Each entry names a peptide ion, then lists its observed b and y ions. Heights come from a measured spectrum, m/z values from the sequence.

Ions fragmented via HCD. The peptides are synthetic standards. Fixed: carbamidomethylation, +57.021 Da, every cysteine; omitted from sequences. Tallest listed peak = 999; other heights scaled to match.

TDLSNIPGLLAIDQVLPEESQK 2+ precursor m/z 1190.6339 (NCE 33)
147.113 30 y1
217.082 123 b2
275.171 31 y2
330.166 176 b3
362.203 130 y3
417.198 62 b4
491.246 115 y4
531.241 150 b5
620.289 28 y5
644.325 213 b6
717.341 999 y6
741.378 7 b7
798.399 15 b8
830.425 308 y7
868.975 24 y16(2+)
911.483 34 b9
929.494 73 y8
1024.567 15 b10
1057.552 92 y9
1095.604 7 b11
1172.579 144 y10
1285.663 73 y11
1356.701 121 y12
1469.785 63 y13
1582.869 10 y14
1639.890 22 y15
1736.943 262 y16

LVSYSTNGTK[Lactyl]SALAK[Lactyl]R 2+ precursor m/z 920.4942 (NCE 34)
175.119 999 y1
213.160 462 b2
300.192 212 b3
375.235 470 y2
446.272 443 y3
559.356 453 y4
630.393 345 y5
717.425 639 y6
917.541 522 y7
1018.589 232 y8
1075.611 724 y9
1189.654 799 y10
1290.701 592 y11
1377.733 750 y12
1540.797 179 y13
1627.829 345 y14

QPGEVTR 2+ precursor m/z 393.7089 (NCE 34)
175.119 999 y1
226.119 262 b2
276.167 30 y2
375.235 89 y3
504.278 18 y4

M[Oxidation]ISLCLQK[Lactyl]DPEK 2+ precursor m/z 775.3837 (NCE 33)
147.113 659 y1
261.127 540 b2
348.159 339 b3
373.208 999 y3
488.235 345 y4
688.351 408 y5
816.410 334 y6
929.494 485 y7
1289.641 158 y10

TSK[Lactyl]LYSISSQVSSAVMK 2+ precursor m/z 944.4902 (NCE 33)
147.113 206 y1
189.087 33 b2
278.153 241 y2
377.222 145 y3
389.203 999 b3
448.259 156 y4
502.287 296 b4
535.291 253 y5
584.298 55 b10(2+)
622.323 465 y6
665.350 55 b5
721.391 187 y7
752.383 37 b6
849.450 88 y8
850.450 30 y15(2+)
865.467 22 b7
936.482 293 y9
1023.514 795 y10
1039.531 39 b9
1136.598 307 y11
1223.630 710 y12
1386.693 686 y13
1499.777 207 y14

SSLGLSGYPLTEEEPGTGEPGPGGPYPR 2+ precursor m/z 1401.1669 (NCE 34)
175.119 101 y1
272.172 117 y2
345.177 109 b4
532.288 81 y4
743.383 121 y7
897.458 999 y9
1083.522 148 y11
1241.591 74 y13
1338.644 961 y14
1467.686 163 y15
1596.729 81 y16
1725.771 118 y17

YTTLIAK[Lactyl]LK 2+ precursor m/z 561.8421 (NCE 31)
147.113 281 y1
260.197 194 y2
265.118 422 b2
266.179 5 y4(2+)
322.721 20 y5(2+)
366.166 103 b3
379.263 50 y6(2+)
432.247 45 b7(2+)
460.313 327 y3
479.250 90 b4
480.310 22 y8(2+)
531.350 931 y4
644.434 920 y5
757.518 548 y6
858.566 999 y7
959.614 257 y8

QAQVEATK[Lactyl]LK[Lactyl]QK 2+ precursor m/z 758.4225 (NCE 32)
147.113 583 y1
200.103 756 b2
275.171 288 y2
328.162 706 b3
427.230 509 b4
445.271 50 y6(2+)
475.287 257 y3
545.311 453 y8(2+)
556.273 339 b5
594.845 253 y9(2+)
621.340 212 b10(2+)
788.488 737 y5
889.535 392 y6
928.473 21 b8
960.572 880 y7
1089.615 999 y8
1188.683 502 y9
1316.742 180 y10